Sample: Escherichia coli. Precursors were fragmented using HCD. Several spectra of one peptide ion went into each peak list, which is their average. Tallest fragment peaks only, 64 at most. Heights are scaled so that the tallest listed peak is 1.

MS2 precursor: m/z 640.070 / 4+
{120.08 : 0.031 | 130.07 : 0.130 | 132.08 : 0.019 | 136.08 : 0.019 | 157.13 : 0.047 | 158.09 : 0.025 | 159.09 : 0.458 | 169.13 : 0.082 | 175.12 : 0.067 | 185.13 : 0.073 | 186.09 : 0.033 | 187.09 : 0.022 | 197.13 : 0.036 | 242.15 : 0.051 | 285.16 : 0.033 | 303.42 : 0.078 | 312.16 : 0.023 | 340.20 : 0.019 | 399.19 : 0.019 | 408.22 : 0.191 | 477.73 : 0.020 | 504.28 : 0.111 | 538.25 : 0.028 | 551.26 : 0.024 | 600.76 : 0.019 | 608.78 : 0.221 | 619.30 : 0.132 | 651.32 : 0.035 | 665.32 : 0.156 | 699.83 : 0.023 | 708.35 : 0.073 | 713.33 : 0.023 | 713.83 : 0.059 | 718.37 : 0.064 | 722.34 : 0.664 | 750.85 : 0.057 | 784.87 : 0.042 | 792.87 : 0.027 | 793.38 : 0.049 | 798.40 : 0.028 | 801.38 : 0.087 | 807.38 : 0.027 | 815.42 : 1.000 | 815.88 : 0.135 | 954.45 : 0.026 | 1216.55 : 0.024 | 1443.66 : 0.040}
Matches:
- NAVFRHNDFDLNWIPVDSIER (high, 99%)
Mods: none
Calculated monoisotopic mass: 2556.2510 Da
Matched intensity: 77%
Bonds covered: 12 of 20
From protein: Colicin I receptor (cirA, P17315)
Location: 112-132
Taxon: Escherichia coli
Ion assignments:
imm F	120.08
a(2)	158.09
imm W	159.09
internal-PV-CO	169.13
y(1)	175.12
b(2)	186.09
internal-PV	197.13
b(3)	285.16
internal-PVD	312.16
internal-PVDS	399.19
y(7)++	408.22
b(8)++	477.73
y(4)	504.28
b(9)++	551.26
b(10)++	608.78
y(5)	619.30
b(11)++	665.32
b(12)-H2O++	713.33
b(12)-NH3++	713.83
y(6)	718.37
b(12)++	722.34
y(7)-NH3	798.40
y(7)	815.42
b(8)	954.45
b(10)	1216.55
b(12)	1443.66